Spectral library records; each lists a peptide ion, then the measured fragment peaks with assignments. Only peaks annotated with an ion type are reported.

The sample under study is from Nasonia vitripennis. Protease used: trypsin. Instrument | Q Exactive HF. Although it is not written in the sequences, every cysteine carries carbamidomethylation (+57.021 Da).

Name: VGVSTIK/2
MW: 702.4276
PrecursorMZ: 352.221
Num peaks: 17
72.081 100 imm. V
74.061 3 imm. T
84.081 17 imm. K-NH3
86.097 41 imm. L/I
101.108 2 imm. K
129.102 30 a2
130.086 10 y1-NH3
147.113 26 y1
157.097 9 b2
242.187 2 y2-H2O
260.197 6 y2
345.177 2 internal-GVST
361.243 3 y3
430.264 2 y4-H2O
448.276 8 y4
547.345 6 y5
604.366 25 y6
Match confidence: 99%